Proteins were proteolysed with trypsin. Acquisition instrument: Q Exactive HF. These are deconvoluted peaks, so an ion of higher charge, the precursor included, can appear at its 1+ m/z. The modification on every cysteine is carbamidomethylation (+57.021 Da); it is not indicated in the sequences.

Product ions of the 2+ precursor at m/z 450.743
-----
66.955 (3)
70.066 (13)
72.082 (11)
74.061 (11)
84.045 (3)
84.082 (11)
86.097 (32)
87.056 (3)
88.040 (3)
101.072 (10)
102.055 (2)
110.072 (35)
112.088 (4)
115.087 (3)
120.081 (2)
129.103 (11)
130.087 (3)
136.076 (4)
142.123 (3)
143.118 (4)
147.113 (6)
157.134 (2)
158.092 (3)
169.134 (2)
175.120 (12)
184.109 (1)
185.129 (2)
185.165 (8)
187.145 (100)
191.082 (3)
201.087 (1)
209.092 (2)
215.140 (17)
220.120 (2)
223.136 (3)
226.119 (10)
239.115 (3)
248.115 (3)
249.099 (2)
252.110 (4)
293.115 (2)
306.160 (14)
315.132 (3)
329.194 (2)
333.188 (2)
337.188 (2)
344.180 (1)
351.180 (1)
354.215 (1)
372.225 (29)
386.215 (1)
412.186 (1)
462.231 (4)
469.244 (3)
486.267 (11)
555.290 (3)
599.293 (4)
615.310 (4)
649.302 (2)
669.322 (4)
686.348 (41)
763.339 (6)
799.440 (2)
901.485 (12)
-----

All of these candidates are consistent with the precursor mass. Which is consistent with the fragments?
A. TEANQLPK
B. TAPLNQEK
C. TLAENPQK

C
In terms of matched b and y ions, the counts are 2 for A, 2 for B and 7 for C.

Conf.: 99%
Marked peaks:
  70.07 immonium P
  74.06 a1
  84.05 immonium E-H2O
  84.08 immonium K-NH3
  86.10 immonium L/I
  87.06 immonium N
  101.07 immonium Q
  102.06 immonium E
  129.10 y1-H2O
  130.09 y1-NH3
  147.11 y1
  157.13 LA-CO internal
  185.13 LA internal
  187.15 a2
  201.09 AE internal
  215.14 b2
  226.12 PQ internal
  315.13 AEN internal
  354.22 y3-H2O
  372.23 y3
  412.19 AENP internal
  469.24 y4-NH3
  486.27 y4
  615.31 y5
  669.32 y6-NH3
  686.35 y6
  799.44 y7